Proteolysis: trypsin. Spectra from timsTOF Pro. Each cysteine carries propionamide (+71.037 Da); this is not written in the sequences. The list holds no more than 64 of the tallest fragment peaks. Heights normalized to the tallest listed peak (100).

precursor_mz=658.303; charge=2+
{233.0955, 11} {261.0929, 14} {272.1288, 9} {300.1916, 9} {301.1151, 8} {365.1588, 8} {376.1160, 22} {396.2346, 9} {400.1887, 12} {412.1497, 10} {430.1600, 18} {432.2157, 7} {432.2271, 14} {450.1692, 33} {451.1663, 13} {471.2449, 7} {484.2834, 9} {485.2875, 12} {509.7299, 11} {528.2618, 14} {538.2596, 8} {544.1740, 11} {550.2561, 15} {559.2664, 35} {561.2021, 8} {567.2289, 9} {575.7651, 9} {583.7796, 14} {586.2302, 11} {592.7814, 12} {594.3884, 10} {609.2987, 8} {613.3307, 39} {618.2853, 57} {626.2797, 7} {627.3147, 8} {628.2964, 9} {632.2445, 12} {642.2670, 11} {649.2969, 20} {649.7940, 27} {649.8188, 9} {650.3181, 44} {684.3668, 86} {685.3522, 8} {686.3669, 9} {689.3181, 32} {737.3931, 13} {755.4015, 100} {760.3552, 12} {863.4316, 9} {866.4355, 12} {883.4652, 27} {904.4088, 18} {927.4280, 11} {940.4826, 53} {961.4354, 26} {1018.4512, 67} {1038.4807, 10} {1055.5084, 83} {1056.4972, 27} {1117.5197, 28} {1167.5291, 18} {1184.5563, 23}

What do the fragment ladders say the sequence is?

For the precursor at m/z 658.303 in charge state 2+, the neutral mass is 1314.591 Da.

The y series goes from the C-terminus, and its starting value is water plus a proton (19.018):
y 484.2834: +465.2656 = a gap that this step does not resolve
y 613.3307: +129.0473 = E
y 684.3668: +71.0361 = A
y 755.4015: +71.0347 = A
y 883.4652: +128.0637 = Q
y 940.4826: +57.0174 = G
y 1055.5084: +115.0258 = D
y 1184.5563: +129.0479 = E
Last y ion to MH+: 131.04 = M

With a proton (1.007) as the starting point, the b ladder from the N-terminus reads:
b2 261.0929: +260.0856 = possibly E + M
b3 376.1160: +115.0231 = D
b5 561.2021: +185.0861 = possibly A + N, or G + Q
b6 632.2445: +71.0424 = A

Together the steps give MEDGQAAE[465.2656], with each open stretch written as its mass.

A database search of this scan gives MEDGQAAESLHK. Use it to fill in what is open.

465.2656 Da is SLHK, whose residues add up to 465.270.
The whole peptide comes to 1314.587 Da, against 1314.591 measured.

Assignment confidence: very strong, 99%
Ions assigned:
233.0955 → a2
261.0929 → b2
301.1151 → DGQ internal
376.1160 → b3
430.1600 → EDGQ internal
484.2834 → y4
528.2618 → y10 2+
544.1740 → b5-NH3
561.2021 → b5
583.7796 → y11-H2O 2+
592.7814 → y11 2+
613.3307 → y5
632.2445 → b6
649.2969 → precursor-H2O 2+
649.7940 → precursor-NH3 2+
684.3668 → y6
737.3931 → y7-H2O
755.4015 → y7
866.4355 → y8-NH3
883.4652 → y8
940.4826 → y9
1038.4807 → y10-NH3
1055.5084 → y10
1167.5291 → y11-NH3
1184.5563 → y11